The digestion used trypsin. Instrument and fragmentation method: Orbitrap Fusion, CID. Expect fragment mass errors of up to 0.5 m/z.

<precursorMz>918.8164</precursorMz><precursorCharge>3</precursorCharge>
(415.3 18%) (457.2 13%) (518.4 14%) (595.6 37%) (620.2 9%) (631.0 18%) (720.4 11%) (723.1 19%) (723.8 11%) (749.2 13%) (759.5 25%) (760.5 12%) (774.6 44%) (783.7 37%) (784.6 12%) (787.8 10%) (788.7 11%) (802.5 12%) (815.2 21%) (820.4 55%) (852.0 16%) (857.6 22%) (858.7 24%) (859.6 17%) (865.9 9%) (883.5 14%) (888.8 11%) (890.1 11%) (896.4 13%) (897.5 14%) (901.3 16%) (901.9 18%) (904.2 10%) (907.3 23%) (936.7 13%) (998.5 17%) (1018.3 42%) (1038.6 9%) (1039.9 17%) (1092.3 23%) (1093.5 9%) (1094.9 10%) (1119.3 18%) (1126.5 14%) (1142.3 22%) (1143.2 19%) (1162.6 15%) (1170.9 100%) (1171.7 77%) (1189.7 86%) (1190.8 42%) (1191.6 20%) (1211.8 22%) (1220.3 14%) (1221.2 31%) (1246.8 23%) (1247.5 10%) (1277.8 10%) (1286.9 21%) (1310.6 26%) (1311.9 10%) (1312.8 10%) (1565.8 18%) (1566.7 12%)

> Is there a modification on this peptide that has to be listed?
None.

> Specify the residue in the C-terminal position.
Residue: lysine (K).

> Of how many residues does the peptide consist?
It has 26 residues.

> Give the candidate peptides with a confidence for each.
SPMVGTFYRSPSPSAPSFVQIGQSVK
Estimated confidence: almost certain, 99%

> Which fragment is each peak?
b4 at 415.3, y5 at 518.4, y11^2 at 595.6, y12^2 at 631.0, b7 at 720.4, y14^2 at 723.1, y7 at 759.5, y7+i at 760.5, b15-H2O^2 at 774.6, b15^2 at 783.7, y16^2 at 815.2, y24^3 at 857.6, y17^2 at 858.7, b8 at 883.5, y25^3 at 890.1, y18^2 at 936.7, b19^2 at 998.5, y19^2 at 1018.3, b21^2 at 1119.3, b10 at 1126.5, y21^2 at 1142.3, y22^2 at 1170.9, y11 at 1189.7, y11+i at 1190.8, b23^2 at 1211.8, y23^2 at 1220.3, b12 at 1310.6, b15 at 1565.8, b15+i at 1566.7

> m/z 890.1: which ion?
The ion at m/z 890.1 is y25^3, corresponding to the last 25 residues (PMVGTFYRSPSPSAPSFVQIGQSVK), charge 3+.